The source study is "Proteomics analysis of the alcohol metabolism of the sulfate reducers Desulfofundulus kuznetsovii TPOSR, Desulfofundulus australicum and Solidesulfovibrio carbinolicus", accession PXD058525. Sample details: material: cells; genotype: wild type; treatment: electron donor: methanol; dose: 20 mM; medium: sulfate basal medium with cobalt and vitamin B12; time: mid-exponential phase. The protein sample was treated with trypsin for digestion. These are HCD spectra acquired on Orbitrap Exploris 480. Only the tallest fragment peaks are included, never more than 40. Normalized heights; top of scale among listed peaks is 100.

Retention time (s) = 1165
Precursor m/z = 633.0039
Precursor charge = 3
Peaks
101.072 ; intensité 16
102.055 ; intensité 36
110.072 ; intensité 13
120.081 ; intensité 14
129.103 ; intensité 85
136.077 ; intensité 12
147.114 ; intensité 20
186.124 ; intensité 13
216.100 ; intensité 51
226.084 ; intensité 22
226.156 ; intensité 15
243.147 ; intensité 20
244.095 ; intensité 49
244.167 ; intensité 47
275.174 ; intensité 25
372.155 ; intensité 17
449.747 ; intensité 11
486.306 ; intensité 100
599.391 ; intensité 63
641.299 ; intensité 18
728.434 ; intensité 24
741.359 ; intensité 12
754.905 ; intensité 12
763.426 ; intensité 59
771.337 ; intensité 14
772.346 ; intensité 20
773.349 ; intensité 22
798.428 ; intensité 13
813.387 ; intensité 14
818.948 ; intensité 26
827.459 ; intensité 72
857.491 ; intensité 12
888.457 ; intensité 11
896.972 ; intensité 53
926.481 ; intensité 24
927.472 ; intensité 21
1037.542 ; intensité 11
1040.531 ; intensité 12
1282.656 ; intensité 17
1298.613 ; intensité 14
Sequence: NEQGLRDLNEEIGGKPK
Confidence: very high, 99%
Chemical formula: C79H133N25O29 | Calculated mass: 1895.9701 Da | Precursor mass error: +10.4 ppm | Matched intensity: 76% | Bond coverage: 10 of 16 | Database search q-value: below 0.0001 | Neutral mass: 1895.990 Da
Explained peaks: y(1) 147.114 | y(2) 244.167 | y(5) 486.306 | y(6) 599.391 | y(7) 728.434 | y(8) 857.491 | y(14)++ 763.426 | y(15)++ 827.459 | b(2) 244.095 | b(3) 372.155 | b(7) 813.387 | b(8) 926.481 | b(9) 1040.531 | b(11) 1298.613 | y(1)-H2O 129.103 | y(2)-H2O 226.156 | y(14)-NH3++ 754.905 | y(15)-NH3++ 818.948 | b(2)-H2O 226.084 | b(11)-NH3++ 641.299 | a(2) 216.100 | internal GK 186.124 | internal GGK 243.147 | Imm-Q 101.072 | Imm-E 102.055